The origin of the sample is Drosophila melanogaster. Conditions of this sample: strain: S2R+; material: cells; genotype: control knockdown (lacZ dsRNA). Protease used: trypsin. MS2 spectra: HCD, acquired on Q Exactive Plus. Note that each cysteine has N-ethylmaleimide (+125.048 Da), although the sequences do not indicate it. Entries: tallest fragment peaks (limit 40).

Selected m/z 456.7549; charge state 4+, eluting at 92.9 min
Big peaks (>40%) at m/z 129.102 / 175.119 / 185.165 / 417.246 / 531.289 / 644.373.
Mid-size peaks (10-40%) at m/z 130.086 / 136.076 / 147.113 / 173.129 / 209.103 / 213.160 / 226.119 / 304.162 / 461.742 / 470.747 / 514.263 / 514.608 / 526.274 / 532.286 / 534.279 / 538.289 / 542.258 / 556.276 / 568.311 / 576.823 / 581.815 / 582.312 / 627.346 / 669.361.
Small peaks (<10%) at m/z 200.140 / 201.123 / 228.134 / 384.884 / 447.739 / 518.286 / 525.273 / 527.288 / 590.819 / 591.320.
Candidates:
- VIAHTSKDQSLLNLER [fairly high, 90%]
Mods: none
Elemental formula: C78H134N24O26
Bonds covered: 7 of 15
From protein: Microsomal triacylglycerol transfer protein (Mtp, Q9VIH3)
Position in protein: 118-133
Precursor neutral mass: 1822.990 Da
Order not shown by the fragments: V1-I2, A3-S10
Fragment ions: 175.12 -> y1; 304.16 -> y2; 417.25 -> y3; 531.29 -> y4; 644.37 -> y5; 213.16 -> b2; 534.28 -> b10^2; 590.82 -> b11^2; 514.26 -> y4-NH3; 627.35 -> y5-NH3; 591.32 -> b6-H2O; 525.27 -> b10-H2O^2; 581.82 -> b11-H2O^2; 582.31 -> b11-NH3^2; 185.17 -> a2; 173.13 -> int. SL-CO; 200.14 -> int. LN-CO; 201.12 -> int. SL; 209.10 -> int. AH; 228.13 -> int. LN